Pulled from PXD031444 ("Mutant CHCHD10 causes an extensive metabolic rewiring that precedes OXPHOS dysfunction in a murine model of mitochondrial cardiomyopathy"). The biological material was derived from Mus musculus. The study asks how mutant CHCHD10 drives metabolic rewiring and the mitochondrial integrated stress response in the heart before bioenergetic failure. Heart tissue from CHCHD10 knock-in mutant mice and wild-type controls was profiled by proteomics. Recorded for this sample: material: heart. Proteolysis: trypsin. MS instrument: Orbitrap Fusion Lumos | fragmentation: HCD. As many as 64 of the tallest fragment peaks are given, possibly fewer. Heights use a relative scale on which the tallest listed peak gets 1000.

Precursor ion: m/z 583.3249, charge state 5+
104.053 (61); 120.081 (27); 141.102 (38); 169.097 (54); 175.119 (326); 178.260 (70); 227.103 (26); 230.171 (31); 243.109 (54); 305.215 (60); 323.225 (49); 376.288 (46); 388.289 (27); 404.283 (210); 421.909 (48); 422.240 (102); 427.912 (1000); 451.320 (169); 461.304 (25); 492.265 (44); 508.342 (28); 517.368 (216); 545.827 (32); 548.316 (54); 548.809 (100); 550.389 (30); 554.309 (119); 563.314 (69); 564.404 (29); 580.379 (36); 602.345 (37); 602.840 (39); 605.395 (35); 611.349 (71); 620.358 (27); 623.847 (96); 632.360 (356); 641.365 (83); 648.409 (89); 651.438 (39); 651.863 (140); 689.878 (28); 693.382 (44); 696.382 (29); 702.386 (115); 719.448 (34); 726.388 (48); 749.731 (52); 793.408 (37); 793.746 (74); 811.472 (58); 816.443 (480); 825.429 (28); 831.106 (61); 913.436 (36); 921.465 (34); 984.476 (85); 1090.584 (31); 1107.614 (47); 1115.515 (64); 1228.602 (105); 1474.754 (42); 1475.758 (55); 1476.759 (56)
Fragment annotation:
y11^3: 427.912
b12^2: 816.443
y11-H2O^2: 632.360
y1: 175.119
b2: 517.368
b1: 404.283
b9^2: 651.863
b10^2: 702.386
y9-NH3^2: 548.809
b3: 648.409
y11^2: 641.365
M immonium: 104.053
intact tag: 305.215
y9-H2O^2: 548.316
internal-PA: 169.097
a1: 376.288
b10-H2O^2: 693.382
y8-NH3^2: 492.265
internal-PA-CO: 141.102
b4: 719.448
b7^2: 545.827
y6-NH3: 696.382
y12-H2O^2: 689.878
Sequence: (+304.21)-VLMATNRPDTLDPALMRPGRLDR (90%)
Mods: a TMTpro tag on the N-terminus
Theoretical neutral mass: 2911.5809 Da
Bonds covered: 9 of 22
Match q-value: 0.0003
Taxon: Mus musculus
Precursor neutral mass: 2911.588 Da
Stretches of unproven order: T5-R7, P8-D9, L11-D12, P13-D22